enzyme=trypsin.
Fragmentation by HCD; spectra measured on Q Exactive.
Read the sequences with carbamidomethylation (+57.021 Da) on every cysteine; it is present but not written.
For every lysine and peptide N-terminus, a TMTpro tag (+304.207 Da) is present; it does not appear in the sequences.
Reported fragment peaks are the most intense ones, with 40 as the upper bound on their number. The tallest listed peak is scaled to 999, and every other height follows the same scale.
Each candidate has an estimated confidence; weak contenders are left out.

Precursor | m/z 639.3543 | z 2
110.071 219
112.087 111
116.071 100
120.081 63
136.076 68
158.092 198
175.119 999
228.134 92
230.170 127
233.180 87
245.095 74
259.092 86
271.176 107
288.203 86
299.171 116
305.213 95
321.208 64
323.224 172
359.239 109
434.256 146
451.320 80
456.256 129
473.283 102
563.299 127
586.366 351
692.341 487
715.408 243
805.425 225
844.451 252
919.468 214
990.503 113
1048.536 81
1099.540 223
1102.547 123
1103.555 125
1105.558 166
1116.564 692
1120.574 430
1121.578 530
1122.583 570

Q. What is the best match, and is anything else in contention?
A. EEELNAIR
Probability correct: 0.99
Next best: -

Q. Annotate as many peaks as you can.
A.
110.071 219 unassigned
112.087 111 R-NH3 immonium
116.071 100 unassigned
120.081 63 unassigned
136.076 68 unassigned
158.092 198 y1-NH3
175.119 999 y1
228.134 92 internal LN
230.170 127 unassigned
233.180 87 unassigned
245.095 74 unassigned
259.092 86 internal EE
271.176 107 y2-NH3
288.203 86 y2
299.171 116 internal LNA
305.213 95 whole tag
321.208 64 unassigned
323.224 172 unassigned
359.239 109 y3
434.256 146 b1
451.320 80 unassigned
456.256 129 y4-NH3
473.283 102 y4
563.299 127 b2
586.366 351 y5
692.341 487 b3
715.408 243 y6
805.425 225 b4
844.451 252 y7
919.468 214 b5
990.503 113 b6
1048.536 81 unassigned
1099.540 223 unassigned
1102.547 123 unassigned
1103.555 125 unassigned
1105.558 166 unassigned
1116.564 692 unassigned
1120.574 430 unassigned
1121.578 530 unassigned
1122.583 570 unassigned